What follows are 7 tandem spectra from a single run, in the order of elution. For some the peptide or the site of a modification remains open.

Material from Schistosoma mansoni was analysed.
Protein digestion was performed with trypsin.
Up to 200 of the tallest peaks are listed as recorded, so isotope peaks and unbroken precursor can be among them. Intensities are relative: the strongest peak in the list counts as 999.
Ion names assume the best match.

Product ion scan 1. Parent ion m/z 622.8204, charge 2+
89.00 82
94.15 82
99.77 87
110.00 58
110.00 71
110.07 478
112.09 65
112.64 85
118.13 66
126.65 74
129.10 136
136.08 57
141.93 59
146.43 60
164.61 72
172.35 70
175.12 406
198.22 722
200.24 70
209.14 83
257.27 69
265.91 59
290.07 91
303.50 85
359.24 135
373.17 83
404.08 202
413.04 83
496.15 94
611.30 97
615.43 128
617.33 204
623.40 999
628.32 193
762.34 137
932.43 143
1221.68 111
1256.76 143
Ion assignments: 175.12 is y(1) +R, 359.24 is y(3) +LA, 617.33 is y(5) +EE, 932.43 is y(8) +AED, 628.32 is b(5), 112.09 is imm. R-NH3
Call: RRAEDEELAR
ID confidence: 90%
Calculated mass: 1243.6269 Da
Intensity explained: 19%
Cleavages seen: 4 of 9
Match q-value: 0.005
Observed mass: 1243.626 Da

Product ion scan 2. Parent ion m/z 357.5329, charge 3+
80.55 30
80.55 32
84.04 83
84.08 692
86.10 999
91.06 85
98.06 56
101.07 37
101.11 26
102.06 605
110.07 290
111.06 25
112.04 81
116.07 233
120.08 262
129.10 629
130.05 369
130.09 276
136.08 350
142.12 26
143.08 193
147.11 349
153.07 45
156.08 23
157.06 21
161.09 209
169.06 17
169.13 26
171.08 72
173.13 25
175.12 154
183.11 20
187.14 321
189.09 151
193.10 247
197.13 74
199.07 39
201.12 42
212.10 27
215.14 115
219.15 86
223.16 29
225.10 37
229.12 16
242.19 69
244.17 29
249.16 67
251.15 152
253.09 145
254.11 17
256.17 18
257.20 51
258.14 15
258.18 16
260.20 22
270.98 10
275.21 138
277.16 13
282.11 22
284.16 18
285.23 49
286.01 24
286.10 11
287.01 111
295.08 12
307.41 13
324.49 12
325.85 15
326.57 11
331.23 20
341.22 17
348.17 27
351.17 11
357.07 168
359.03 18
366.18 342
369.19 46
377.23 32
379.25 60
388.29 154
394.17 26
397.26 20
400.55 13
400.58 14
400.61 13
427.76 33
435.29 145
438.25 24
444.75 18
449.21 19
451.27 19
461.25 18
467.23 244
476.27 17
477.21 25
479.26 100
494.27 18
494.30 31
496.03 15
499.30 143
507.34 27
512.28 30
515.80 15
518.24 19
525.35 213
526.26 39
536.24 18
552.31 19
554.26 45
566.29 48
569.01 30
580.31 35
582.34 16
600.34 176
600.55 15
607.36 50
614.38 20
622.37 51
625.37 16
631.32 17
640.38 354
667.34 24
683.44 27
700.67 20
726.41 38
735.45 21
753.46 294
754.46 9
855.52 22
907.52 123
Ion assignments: 147.11 is y(1) +K, 275.21 is y(2) +K, 388.29 is y(3) +L, 525.35 is y(4) +H, 640.38 is y(5) +D, 753.46 is y(6) +L, 377.23 is y(6)++, 427.76 is y(7)++ +T, 130.05 is b(1) +[Acetyl]-S, 129.10 is y(1)-H2O, 130.09 is y(1)-NH3, 257.20 is y(2)-H2O, 258.18 is y(2)-NH3, 507.34 is y(4)-H2O, 622.37 is y(5)-H2O, 735.45 is y(6)-H2O, 199.07 is b(2)-H2O, 102.06 is a(1), 189.09 is a(2), 366.18 is internal LDH, 379.25 is internal HLK, 467.23 is internal TLDH, 479.26 is internal LDHL, 84.08 is imm. K-NH3, 86.10 is imm. L/I, 101.11 is imm. K, 110.07 is imm. H, 754.46 is y(6) isotope
Call: [Acetyl]-SSTLDHLKK
ID confidence: 99%
Calculated mass: 1069.5768 Da
Intensity explained: 54%
Cleavages seen: 8 of 8
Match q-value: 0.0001
Observed mass: 1069.577 Da

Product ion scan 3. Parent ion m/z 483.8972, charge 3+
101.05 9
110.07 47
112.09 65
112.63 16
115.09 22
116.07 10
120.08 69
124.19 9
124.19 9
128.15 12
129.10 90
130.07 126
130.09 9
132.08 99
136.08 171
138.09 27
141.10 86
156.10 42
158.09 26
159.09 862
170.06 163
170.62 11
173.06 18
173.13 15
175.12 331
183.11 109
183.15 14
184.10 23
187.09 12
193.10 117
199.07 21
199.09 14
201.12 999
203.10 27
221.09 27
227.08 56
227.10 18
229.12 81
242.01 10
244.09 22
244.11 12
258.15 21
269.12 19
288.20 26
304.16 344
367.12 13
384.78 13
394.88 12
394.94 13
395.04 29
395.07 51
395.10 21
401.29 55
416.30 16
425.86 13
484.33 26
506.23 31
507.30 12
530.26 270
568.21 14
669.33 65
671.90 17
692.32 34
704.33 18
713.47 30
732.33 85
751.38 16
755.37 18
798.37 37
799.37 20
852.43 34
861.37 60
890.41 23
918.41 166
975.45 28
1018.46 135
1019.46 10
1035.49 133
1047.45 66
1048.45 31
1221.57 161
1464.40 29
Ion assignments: 175.12 is y(1) +R, 304.16 is y(2) +E, 530.26 is y(4) +PE, 1035.49 is y(8), 1221.57 is y(9) +W, 229.12 is b(2) +DL, 158.09 is y(1)-NH3, 669.33 is y(5)-NH3, 798.37 is y(6)-NH3, 1018.46 is y(8)-NH3, 201.12 is a(2), 193.10 is internal GY-CO, 221.09 is internal GY, 227.10 is internal PE, 244.11 is internal WG, 506.23 is internal GYER, 112.09 is imm. R-NH3, 136.08 is imm. Y, 159.09 is imm. W, 799.37 is y(6)-NH3 isotope, 1019.46 is y(8)-NH3 isotope
Call: DLWGYERPEER
ID confidence: 99%
Calculated mass: 1448.6684 Da
Intensity explained: 64%
Cleavages seen: 5 of 10
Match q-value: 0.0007
Observed mass: 1448.670 Da

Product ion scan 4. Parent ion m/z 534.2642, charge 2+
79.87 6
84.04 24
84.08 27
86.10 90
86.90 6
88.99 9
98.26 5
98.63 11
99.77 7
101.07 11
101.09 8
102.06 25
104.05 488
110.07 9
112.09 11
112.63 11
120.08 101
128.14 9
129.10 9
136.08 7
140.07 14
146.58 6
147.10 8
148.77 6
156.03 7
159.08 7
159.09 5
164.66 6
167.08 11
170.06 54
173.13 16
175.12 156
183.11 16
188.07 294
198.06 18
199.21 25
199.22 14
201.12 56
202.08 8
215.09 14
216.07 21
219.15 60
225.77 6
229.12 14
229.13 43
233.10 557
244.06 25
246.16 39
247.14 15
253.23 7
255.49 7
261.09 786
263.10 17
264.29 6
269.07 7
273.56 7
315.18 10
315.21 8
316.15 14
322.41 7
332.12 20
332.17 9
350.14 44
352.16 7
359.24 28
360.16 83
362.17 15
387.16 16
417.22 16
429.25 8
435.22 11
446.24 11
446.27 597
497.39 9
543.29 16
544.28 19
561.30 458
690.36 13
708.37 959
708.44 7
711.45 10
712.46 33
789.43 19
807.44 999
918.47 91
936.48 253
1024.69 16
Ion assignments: 175.12 is y(1) +R, 246.16 is y(2) +A, 359.24 is y(3) +I, 446.27 is y(4) +S, 561.30 is y(5) +D, 708.37 is y(6) +F, 807.44 is y(7) +V, 936.48 is y(8) +E, 261.09 is b(2) +ME, 360.16 is b(3) +V, 229.13 is y(2)-NH3, 429.25 is y(4)-NH3, 543.29 is y(5)-H2O, 544.28 is y(5)-NH3, 690.36 is y(6)-H2O, 789.43 is y(7)-H2O, 918.47 is y(8)-H2O, 233.10 is a(2), 173.13 is internal SI-CO, 183.11 is internal SI-H2O, 201.12 is internal SI, 219.15 is internal VF-CO, 229.12 is internal EV, 247.14 is internal VF, 263.10 is internal FD, 316.15 is internal DSI, 332.12 is internal FDS-H2O, 350.14 is internal FDS, 362.17 is internal VFD, 84.04 is imm. E-H2O, 86.10 is imm. L/I, 102.06 is imm. E, 104.05 is imm. M, 112.09 is imm. R-NH3, 120.08 is imm. F
Call: MEVFDSIAR
ID confidence: 99%
Calculated mass: 1066.5117 Da
Intensity explained: 87%
Cleavages seen: 8 of 8
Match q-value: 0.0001
Observed mass: 1066.514 Da

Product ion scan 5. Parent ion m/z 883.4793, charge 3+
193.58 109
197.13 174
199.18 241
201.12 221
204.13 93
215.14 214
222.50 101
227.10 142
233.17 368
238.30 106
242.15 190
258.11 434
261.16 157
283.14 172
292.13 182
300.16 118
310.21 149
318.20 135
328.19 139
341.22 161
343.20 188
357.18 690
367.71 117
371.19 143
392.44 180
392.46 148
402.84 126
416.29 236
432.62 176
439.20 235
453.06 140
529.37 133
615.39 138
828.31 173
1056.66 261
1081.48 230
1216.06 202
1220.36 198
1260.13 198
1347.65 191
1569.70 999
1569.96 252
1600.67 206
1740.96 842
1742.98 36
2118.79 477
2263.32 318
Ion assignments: 416.29 is y(4), 529.37 is y(5) +I, 1056.66 is y(10), 1740.96 is y(16), 242.15 is b(3) +VAA, 357.18 is b(4) +D, 258.11 is internal AAD, 300.16 is internal ADI, 371.19 is internal AADI, 439.20 is internal FYQ
Call: VAADIFYQPQSDKEAEILTIVGLK
ID confidence: 90%
Calculated mass: 2647.4109 Da
Intensity explained: 30%
Cleavages seen: 6 of 23
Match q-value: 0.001
Observed mass: 2647.416 Da

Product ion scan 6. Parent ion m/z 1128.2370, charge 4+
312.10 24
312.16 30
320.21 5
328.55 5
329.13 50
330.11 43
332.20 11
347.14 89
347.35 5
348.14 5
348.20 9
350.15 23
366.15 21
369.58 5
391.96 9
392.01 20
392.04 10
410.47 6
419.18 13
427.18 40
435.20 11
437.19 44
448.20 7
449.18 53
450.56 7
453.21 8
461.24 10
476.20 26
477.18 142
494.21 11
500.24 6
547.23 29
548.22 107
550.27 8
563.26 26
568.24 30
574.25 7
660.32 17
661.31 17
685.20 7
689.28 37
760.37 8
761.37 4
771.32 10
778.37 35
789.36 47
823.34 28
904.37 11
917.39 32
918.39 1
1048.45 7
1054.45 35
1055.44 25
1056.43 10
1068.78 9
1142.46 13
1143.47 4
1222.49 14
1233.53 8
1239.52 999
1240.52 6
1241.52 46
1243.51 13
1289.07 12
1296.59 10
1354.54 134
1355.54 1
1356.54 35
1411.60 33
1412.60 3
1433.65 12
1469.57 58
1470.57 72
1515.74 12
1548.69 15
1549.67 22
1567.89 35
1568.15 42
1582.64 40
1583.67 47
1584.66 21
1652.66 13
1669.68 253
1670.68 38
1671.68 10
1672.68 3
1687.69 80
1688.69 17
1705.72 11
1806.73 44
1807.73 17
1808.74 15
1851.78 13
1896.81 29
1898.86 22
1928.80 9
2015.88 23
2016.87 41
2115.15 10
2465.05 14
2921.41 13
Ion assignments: 435.20 is y(3) +MER, 563.26 is y(4) +Q, 823.34 is y(6) +ME, 1142.46 is y(9) +STM, 1239.52 is y(10) +P, 1354.54 is y(11) +D, 1469.57 is y(12) +D, 1582.64 is y(13) +L, 1669.68 is y(14) +S, 1806.73 is y(15) +H, 2016.87 is y(17) +PI, 347.14 is b(3) +QSM, 494.21 is b(4) +F, 1233.53 is b(11), 1222.49 is y(10)-NH3, 1652.66 is y(14)-NH3, 329.13 is b(3)-H2O, 330.11 is b(3)-NH3, 476.20 is b(4)-H2O, 477.18 is b(4)-NH3, 547.23 is b(5)-H2O, 548.22 is b(5)-NH3, 660.32 is b(6)-H2O, 661.31 is b(6)-NH3, 789.36 is b(7)-H2O, 1705.72 is b(15)-H2O, 312.16 is internal PVD, 332.20 is internal FAL, 348.14 is internal SMF-H2O, 348.20 is internal PIH, 350.15 is internal MFA, 366.15 is internal SMF, 427.18 is internal PVDD, 437.19 is internal SMFA, 453.21 is internal HSLD, 461.24 is internal FALE, 574.25 is internal PVDDF, 689.28 is internal PVDDFD, 1143.47 is y(9) isotope, 1240.52 is y(10) isotope, 1355.54 is y(11) isotope, 1470.57 is y(12) isotope, 1670.68 is y(14) isotope, 1671.68 is y(14) 2nd isotope, 1672.68 is y(14) 3rd isotope, 1807.73 is y(15) isotope, 1808.74 is y(15) 2nd isotope
Call: QSMFALEPVDDFDLDHWGNFEPIHSLDDPSTMMEQMER
ID confidence: 90%
Calculated mass: 4508.9334 Da
Intensity explained: 73%
Cleavages seen: 14 of 37
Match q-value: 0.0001
Observed mass: 4508.919 Da

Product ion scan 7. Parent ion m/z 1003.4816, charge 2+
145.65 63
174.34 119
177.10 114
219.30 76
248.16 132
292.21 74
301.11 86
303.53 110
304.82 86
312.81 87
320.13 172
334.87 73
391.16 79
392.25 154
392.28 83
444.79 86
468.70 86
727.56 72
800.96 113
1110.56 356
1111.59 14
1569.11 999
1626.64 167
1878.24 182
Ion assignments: 248.16 is y(2) +TK, 1110.56 is y(10), 320.13 is b(3) +GFD, 391.16 is b(4) +A, 177.10 is a(2)
Call: GFDAFMNIVVSDAYEVTK
ID confidence: 60%
Observed mass: 2004.949 Da